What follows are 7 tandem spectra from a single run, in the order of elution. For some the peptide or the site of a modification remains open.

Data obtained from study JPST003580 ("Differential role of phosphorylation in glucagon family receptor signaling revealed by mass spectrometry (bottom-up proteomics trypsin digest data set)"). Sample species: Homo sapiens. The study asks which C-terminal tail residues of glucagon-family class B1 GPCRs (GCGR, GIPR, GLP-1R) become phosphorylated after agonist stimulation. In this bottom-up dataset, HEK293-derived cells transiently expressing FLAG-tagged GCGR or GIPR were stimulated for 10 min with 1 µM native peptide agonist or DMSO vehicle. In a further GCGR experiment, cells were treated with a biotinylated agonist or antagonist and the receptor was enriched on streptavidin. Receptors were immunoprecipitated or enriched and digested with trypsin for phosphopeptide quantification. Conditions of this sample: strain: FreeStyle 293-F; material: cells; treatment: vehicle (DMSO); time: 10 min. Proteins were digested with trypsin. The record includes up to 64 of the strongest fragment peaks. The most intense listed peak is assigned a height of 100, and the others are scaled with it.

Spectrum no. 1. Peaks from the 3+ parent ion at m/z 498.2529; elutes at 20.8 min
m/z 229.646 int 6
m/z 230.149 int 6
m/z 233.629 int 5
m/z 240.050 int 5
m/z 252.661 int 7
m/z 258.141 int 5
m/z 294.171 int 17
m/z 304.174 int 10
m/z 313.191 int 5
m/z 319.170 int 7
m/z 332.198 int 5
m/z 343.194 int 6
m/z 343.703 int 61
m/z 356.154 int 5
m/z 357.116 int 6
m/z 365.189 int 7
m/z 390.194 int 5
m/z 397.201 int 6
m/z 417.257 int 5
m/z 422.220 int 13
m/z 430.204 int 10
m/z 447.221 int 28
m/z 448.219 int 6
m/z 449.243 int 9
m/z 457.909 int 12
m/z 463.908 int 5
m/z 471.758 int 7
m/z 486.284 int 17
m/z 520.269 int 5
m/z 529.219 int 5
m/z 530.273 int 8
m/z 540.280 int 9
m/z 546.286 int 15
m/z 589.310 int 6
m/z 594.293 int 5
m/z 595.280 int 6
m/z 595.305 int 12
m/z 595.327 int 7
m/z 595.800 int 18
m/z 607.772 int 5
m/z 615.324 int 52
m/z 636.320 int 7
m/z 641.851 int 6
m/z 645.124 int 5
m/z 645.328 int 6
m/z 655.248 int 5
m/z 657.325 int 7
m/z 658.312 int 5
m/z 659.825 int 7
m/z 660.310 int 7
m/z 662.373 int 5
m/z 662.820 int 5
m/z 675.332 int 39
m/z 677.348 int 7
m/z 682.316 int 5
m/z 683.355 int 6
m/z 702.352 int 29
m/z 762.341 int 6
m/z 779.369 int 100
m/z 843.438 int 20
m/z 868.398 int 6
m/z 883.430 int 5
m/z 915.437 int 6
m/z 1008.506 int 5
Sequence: (cam)-VEQATKPSFESGR, 65%; or anything else, 35%
Peak identities: 258.141 = a2 | 319.170 = y3 | 390.194 = y7(2+) | 430.204 = y4-18 | 448.219 = y4 | 540.280 = y10(2+) | 595.280 = y5 | 595.305 = y11-18(2+) | 595.800 = y11-17(2+) | 659.825 = b12(2+) | 660.310 = y12-17(2+) | 682.316 = y6 | 762.341 = y7-17 | 779.369 = y7 | 1008.506 = y9

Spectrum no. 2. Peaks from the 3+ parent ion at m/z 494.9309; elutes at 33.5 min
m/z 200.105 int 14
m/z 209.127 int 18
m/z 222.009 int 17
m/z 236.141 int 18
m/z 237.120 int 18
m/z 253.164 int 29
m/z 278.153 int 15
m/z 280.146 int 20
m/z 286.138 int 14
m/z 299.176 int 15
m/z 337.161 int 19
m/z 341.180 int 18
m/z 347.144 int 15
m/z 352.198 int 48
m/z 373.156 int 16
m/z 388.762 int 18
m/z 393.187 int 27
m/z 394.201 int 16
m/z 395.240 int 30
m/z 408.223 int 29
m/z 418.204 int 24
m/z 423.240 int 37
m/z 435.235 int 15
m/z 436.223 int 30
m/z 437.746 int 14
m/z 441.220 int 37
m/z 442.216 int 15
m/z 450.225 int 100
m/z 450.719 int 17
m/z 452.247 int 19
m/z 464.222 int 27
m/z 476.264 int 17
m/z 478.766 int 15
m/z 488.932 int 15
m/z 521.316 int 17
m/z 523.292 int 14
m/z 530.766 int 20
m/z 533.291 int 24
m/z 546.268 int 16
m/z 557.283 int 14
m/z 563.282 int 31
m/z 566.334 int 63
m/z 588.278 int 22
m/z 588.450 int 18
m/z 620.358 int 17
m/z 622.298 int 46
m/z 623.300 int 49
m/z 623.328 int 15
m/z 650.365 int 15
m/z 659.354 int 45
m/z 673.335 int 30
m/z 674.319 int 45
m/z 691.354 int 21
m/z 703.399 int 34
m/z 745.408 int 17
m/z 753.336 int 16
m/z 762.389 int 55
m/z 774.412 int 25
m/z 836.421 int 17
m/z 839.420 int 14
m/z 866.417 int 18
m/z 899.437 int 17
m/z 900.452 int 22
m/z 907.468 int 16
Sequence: (cam)-QIATLHAQVADMK, 70%; or anything else, 30%
Peak identities: 200.105 = int. AQ | 278.153 = y2 | 299.176 = b2 | 337.161 = int. HAQ | 352.198 = b3-18 | 393.187 = y3 | 423.240 = int. ATLH | 441.220 = y8-18(2+) | 450.225 = y8(2+) | 452.247 = b8-17(2+) | 464.222 = y4 | 488.932 = parent-18(3+) | 546.268 = y5-17 | 557.283 = y10(2+) | 563.282 = y5 | 566.334 = b5-18 | 673.335 = y6-18 | 674.319 = y6-17 | 691.354 = y6 | 703.399 = b6-18 | 762.389 = y7 | 774.412 = b7-18 | 899.437 = y8

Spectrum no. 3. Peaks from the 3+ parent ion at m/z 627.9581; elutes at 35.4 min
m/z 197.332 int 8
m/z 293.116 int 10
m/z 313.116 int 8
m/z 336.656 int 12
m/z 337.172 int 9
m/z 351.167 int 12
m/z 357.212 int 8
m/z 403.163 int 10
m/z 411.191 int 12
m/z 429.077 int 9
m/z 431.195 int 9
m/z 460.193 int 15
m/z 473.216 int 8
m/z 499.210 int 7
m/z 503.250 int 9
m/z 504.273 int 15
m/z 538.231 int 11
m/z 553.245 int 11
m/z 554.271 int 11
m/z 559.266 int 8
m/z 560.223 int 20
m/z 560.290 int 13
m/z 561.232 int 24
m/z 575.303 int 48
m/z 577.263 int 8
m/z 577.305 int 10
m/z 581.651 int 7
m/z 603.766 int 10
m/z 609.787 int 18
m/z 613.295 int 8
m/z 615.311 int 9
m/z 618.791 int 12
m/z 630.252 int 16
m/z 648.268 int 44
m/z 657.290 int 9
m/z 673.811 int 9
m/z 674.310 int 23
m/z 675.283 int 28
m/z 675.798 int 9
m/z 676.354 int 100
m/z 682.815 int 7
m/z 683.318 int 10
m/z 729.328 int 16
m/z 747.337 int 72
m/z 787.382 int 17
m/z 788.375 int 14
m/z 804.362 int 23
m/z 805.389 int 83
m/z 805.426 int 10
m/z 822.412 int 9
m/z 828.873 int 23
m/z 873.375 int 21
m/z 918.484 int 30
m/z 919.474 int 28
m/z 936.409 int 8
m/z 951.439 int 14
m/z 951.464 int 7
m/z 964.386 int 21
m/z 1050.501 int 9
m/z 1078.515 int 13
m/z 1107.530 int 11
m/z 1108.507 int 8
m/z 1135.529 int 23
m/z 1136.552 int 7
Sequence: (cam)-KMEDSVGC(cam)LETAEEVK, 60%; or anything else, 40%
Peak identities: 357.212 = y3-18 | 403.163 = int. C(cam)LE | 504.273 = y4 | 559.266 = y10-18(2+) | 561.232 = b4 | 575.303 = y5 | 603.766 = b10(2+) | 630.252 = b5-18 | 648.268 = b5 | 676.354 = y6 | 729.328 = b6-18 | 747.337 = b6 | 787.382 = y7-18 | 788.375 = y7-17 | 804.362 = b7 | 805.389 = y7 | 918.484 = y8 | 964.386 = b8 | 1078.515 = y9 | 1135.529 = y10

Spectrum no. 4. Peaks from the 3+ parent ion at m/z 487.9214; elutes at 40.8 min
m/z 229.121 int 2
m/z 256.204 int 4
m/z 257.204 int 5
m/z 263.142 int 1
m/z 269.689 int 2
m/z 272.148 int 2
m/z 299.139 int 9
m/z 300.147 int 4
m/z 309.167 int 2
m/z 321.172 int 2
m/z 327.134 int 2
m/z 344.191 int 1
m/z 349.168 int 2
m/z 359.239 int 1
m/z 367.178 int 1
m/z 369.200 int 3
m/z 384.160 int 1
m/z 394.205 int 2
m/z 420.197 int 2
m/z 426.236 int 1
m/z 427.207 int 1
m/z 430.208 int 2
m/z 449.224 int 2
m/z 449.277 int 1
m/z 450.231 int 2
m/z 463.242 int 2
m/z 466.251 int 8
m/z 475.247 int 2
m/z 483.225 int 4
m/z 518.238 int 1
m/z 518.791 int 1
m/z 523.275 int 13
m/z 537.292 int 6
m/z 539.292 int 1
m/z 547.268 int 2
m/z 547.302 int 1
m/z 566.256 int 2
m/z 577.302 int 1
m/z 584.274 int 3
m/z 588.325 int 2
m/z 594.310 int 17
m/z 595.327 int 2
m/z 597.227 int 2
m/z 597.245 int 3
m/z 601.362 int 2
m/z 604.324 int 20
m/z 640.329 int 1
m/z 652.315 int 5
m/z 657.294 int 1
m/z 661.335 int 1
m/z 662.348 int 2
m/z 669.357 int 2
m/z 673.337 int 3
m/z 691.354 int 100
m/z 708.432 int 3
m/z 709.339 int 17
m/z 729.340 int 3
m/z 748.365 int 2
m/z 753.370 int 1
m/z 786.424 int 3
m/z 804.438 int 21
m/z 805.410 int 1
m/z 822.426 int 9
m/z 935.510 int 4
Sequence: YYVTIIDAPGH(cam)R, 35%; or YYVTIID(cam)APGHR, 25%; or (cam)-YYVTIIDAPGHR, 15%; or anything else, 25%
Peak identities for the leading candidate: 299.139 = a2 | 327.134 = b2 | 369.200 = y2 | 420.197 = int. APGH(cam) | 523.275 = y4 | 594.310 = y5 | 640.329 = b5 | 709.339 = y6 | 822.426 = y7 | 935.510 = y8

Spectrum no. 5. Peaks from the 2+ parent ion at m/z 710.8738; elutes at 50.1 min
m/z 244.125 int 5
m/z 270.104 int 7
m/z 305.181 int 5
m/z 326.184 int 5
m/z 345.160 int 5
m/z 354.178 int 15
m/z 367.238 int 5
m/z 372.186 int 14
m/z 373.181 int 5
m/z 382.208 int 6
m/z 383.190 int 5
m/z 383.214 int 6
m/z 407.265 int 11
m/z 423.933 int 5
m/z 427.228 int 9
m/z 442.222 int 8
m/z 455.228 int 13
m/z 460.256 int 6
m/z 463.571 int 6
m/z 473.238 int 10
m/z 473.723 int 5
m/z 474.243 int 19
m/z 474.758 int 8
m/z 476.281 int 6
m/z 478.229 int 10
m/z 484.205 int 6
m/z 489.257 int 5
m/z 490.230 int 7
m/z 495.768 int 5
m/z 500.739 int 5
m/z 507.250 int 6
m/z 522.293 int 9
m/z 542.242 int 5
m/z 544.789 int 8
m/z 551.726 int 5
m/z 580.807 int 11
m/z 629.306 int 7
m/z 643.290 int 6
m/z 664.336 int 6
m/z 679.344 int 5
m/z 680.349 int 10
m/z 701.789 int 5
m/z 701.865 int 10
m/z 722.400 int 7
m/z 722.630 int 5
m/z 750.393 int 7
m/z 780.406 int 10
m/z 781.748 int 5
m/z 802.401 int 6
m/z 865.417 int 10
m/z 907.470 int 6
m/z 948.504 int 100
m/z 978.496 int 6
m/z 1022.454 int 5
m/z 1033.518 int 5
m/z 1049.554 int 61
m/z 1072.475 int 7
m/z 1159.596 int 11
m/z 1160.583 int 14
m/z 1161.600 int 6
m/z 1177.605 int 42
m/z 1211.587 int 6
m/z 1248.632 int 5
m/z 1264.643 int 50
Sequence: (cam)-VSQTPESLDFLK, 85%; or anything else, 15%
Formula: C63H101N15O22; Precursor mass error: +6.0 ppm; Cleavages seen: 7 of 11; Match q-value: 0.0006; Species: Homo sapiens
Peak identities: 244.125 = b2 | 354.178 = b3-18 | 372.186 = b3 | 407.265 = y3 | 455.228 = b4-18 | 473.238 = b4 | 474.758 = y8(2+) | 522.293 = y4 | 542.242 = int. PESLD | 580.807 = y10-17(2+) | 701.865 = parent-18(2+) | 722.400 = y6 | 948.504 = y8 | 1049.554 = y9 | 1159.596 = y10-18 | 1160.583 = y10-17 | 1177.605 = y10 | 1264.643 = y11

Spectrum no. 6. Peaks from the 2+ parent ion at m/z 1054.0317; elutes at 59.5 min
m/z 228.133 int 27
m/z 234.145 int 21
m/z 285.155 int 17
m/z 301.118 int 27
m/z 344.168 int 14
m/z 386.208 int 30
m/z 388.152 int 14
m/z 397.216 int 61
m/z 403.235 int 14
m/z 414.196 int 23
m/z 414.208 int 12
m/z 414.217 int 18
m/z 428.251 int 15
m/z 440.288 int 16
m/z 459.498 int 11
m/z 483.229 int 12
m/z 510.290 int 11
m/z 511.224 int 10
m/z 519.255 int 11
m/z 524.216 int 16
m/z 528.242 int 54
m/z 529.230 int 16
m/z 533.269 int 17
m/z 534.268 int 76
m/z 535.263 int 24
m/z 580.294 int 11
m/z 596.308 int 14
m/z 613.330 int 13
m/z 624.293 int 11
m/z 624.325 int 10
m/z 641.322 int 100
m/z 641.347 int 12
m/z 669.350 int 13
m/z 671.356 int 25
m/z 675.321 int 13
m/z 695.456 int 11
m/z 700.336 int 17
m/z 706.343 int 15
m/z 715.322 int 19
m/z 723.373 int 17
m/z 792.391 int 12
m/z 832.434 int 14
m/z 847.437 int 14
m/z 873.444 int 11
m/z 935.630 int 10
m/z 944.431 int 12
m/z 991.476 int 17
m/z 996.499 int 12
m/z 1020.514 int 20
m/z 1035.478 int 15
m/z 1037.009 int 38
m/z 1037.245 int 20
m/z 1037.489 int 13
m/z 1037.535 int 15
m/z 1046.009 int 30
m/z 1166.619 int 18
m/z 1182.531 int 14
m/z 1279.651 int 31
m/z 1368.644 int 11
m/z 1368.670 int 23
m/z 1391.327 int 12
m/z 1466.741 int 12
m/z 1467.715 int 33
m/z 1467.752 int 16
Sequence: (cam)-GADLNLVDSLGYNALHYSK, 35%; or anything else, 65%
Peak identities: 234.145 = y2 | 301.118 = b3 | 397.216 = y3 | 414.196 = b4 | 414.217 = int. LHY | 440.288 = int. LNLV | 511.224 = b5-17 | 528.242 = b5 | 534.268 = y4 | 613.330 = a6 | 624.293 = b6-17 | 641.322 = b6 | 675.321 = y12-18(2+) | 723.373 = b7-17 | 832.434 = y7 | 847.437 = y15(2+) | 1035.478 = y9-17 | 1037.535 = b10-18 | 1466.741 = y13 | 1467.752 = y13 iso1

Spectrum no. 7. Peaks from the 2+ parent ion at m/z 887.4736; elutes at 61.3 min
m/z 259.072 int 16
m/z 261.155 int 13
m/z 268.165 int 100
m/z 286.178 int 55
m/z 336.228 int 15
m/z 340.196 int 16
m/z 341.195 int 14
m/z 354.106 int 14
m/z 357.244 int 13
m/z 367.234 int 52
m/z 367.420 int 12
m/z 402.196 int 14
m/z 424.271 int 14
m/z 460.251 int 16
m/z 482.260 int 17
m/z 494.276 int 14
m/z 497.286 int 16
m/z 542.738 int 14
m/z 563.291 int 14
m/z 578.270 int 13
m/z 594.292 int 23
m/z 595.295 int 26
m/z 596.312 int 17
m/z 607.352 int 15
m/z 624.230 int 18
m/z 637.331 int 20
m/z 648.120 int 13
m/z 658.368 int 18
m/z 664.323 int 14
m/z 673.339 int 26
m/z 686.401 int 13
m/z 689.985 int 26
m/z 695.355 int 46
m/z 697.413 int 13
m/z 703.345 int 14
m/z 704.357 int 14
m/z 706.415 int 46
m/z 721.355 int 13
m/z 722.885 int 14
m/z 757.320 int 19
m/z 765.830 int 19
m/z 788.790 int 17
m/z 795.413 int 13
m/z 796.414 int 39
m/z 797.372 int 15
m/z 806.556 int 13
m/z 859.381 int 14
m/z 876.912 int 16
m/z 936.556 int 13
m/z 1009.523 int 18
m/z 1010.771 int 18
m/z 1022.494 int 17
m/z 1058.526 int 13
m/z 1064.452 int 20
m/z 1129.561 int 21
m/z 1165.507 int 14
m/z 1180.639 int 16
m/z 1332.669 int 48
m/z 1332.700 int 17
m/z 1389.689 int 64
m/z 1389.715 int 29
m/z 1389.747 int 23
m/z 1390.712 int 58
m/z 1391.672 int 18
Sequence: ALTVPELTQQVFDAKN, 30%; or anything else, 70%
Peak identities: 261.155 = y2 | 268.165 = b3-18 | 286.178 = b3 | 367.234 = b4-18 | 594.292 = y5 | 695.355 = y12(2+) | 706.415 = b7-18 | 795.413 = y14(2+) | 1180.639 = b11 | 1389.689 = y12